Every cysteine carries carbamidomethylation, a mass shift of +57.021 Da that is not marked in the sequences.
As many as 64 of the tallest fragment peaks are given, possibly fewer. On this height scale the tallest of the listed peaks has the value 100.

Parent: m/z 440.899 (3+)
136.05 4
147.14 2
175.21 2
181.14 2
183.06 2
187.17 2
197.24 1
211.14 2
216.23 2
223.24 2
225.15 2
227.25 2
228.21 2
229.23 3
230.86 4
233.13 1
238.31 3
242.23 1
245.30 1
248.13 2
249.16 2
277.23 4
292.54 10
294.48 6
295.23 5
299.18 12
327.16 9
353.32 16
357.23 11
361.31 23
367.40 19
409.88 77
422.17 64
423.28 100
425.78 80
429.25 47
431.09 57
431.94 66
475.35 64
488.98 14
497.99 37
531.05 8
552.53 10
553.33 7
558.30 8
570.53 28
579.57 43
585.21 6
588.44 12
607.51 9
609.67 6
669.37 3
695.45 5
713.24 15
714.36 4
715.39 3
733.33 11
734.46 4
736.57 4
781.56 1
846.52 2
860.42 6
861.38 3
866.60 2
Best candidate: YYKDYLTNLK
Confidence: confident, 99%
Runners-up: none
Modified residues: none
Elemental formula: C63H93N13O18
Calculated mass: 1319.6762 Da
Explained intensity: 25%
Cleavages seen: 6 of 9
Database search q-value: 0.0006
Precursor neutral mass: 1319.675 Da
Peak labels: y4 (475.35), y9^2+ (579.57), y8^2+ (497.99), b5^2+ or y6-H2O^2+ (367.40), y8-H2O^2+ (488.98), y5 (588.44), a2 (299.18), b5 (733.33), y3-NH3 (357.23), b2 (327.16), y4^2+ (238.31), b6 (846.52), b3^2+ (228.21), y7 (866.60), y1 (147.14)

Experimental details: The sample comes from Arabidopsis thaliana. Enzyme: trypsin. The instrument used was LTQ Orbitrap Velos. Fragment m/z values are accurate only to about 0.5.